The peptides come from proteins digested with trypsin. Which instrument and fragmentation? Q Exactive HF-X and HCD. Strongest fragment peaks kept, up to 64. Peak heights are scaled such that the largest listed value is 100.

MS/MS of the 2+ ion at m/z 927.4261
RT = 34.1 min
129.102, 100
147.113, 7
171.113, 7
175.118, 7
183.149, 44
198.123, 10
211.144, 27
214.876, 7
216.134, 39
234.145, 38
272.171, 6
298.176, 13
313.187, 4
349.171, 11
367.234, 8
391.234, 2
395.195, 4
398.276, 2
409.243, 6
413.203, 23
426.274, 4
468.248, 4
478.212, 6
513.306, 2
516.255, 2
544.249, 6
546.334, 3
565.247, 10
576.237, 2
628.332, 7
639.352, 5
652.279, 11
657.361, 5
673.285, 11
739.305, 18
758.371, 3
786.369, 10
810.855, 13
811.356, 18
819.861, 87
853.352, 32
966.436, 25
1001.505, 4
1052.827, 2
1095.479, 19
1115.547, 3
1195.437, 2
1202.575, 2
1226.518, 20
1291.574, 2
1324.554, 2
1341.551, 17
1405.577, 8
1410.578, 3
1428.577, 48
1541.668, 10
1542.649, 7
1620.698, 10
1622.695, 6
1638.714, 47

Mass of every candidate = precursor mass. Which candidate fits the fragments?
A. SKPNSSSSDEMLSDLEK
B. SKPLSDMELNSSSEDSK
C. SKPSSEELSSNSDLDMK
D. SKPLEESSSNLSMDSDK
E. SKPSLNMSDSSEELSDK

SKPLSDMELNSSSEDSK, labeled B.

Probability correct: 99%
Peaks accounted for: y1-H2O+ at 129.102, y1+ at 147.113, internal PL-CO at 183.149, b2-H2O+ at 198.123, internal PL at 211.144, b2+ at 216.134, y2+ at 234.145, internal PLS at 298.176, b3+ at 313.187, y3+ at 349.171, a4+ at 398.276, b4-NH3+ at 409.243, internal PLSD at 413.203, b4+ at 426.274, y4+ at 478.212, b5+ at 513.306, y5+ at 565.247, b6+ at 628.332, y6+ at 652.279, internal PLSDME at 673.285, y7+ at 739.305, b15++ at 810.855, y15-NH3++ at 811.356, y15++ at 819.861, y8+ at 853.352, y9+ at 966.436, b9+ at 1001.505, y10+ at 1095.479, b10+ at 1115.547, b11+ at 1202.575, y11+ at 1226.518, y12+ at 1341.551, y13-H2O+ at 1410.578, y13+ at 1428.577, y14+ at 1541.668, b15+ at 1620.698, y15+ at 1638.714